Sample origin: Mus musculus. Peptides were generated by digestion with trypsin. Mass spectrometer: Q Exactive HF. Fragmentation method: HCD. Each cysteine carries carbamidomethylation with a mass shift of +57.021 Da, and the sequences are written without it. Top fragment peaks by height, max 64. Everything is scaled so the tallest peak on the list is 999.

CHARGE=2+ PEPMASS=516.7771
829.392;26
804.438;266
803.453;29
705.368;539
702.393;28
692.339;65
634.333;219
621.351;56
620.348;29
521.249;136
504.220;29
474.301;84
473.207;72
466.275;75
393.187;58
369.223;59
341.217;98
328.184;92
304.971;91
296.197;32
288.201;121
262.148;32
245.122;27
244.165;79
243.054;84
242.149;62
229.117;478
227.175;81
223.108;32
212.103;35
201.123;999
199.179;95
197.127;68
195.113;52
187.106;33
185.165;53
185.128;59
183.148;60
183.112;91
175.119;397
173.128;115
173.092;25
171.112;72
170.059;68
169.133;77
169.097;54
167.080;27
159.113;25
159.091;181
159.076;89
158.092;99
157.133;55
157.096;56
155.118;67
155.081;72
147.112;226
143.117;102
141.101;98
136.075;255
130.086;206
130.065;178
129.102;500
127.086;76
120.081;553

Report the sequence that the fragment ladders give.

The precursor has m/z 516.7771 and charge 2+, which gives a neutral mass of 1031.540 Da.

Beginning at water plus a proton (19.018), read the y ions from the C-terminus:
y1 175.119: +156.101 = R
y2 262.148: +87.029 = S
y3 393.187: +131.039 = M
y4 521.249: +128.062 = Q
y5 634.333: +113.084 = L/I
y6 705.368: +71.035 = A
y7 804.438: +99.070 = V
Final y -> MH+: 228.11 = a gap, perhaps D + L/I, or E + V, or M + P

Beginning at a proton (1.007), read the b ions from the N-terminus:
b2 229.117: +228.110 = a gap, perhaps D + L/I, or E + V, or M + P
b3 328.184: +99.067 = V

These singly charged ions give only part of the sequence: [228.110 Da]VALQMSR. Mass does not tell L from I, so L stands for either.

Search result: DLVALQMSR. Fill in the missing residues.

DL accounts for the 228.110 gap (calc. 228.111).
Calculated mass 1031.543 Da; observed 1031.540 Da.

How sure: confident, 99%
Peak labels: {"VA-28 internal": 143.117, "AL-28 internal": 157.133, "y1-17": 158.092, "VA internal": 171.112, "y1": 175.119, "AL internal": 185.128, "a2": 201.123, "b2": 229.117, "LQ internal": 242.149, "y2-17": 245.122, "y2": 262.148, "b3": 328.184, "y3": 393.187, "y4-17": 504.220, "y4": 521.249, "y5": 634.333, "y6": 705.368, "y7": 804.438}